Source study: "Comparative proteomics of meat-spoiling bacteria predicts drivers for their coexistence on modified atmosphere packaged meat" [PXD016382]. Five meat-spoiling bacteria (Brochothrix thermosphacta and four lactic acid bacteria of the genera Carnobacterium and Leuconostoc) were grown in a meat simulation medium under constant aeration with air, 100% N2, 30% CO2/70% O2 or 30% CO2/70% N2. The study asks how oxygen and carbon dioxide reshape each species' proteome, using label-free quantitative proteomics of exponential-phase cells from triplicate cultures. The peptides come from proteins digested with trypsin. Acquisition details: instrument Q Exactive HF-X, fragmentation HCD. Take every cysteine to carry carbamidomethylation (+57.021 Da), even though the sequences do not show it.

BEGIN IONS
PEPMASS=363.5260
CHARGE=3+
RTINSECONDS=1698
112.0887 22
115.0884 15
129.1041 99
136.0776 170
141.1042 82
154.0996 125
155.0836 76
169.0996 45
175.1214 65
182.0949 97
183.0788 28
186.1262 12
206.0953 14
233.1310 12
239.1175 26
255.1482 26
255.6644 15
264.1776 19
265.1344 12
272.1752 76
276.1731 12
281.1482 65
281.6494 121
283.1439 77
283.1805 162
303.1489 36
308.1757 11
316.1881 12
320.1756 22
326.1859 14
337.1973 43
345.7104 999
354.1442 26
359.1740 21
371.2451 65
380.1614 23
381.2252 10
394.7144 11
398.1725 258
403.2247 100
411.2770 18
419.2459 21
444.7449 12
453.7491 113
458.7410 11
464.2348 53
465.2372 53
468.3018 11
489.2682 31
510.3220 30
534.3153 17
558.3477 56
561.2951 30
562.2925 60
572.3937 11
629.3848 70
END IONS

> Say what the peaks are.
175.1214 y1 +R, 272.1752 y2 +P, 371.2451 y3 +V, 186.1262 y3(2+), 264.1776 y4(2+) +R, 345.7104 y5(2+) +Y, 403.2247 y6(2+) +D, 453.7491 y7(2+) +T, 489.2682 y8(2+) +A, 183.0788 b2 +[Gln->pyro-Glu]-QA, 255.1482 y2-NH3, 510.3220 y4-NH3, 255.6644 y4-NH3(2+), 337.1973 y5-NH3(2+), 394.7144 y6-NH3(2+), 444.7449 y7-H2O(2+), 155.0836 a2, 320.1756 internal YR, 419.2459 internal YRV, 112.0887 Imm-R-NH3, 136.0776 Imm-Y

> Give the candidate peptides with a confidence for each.
[Gln->pyro-Glu]-QATDYRVPR
Posterior probability: 99%

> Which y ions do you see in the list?
y1, y2, y3, y4, y5, y6, y7 and y8.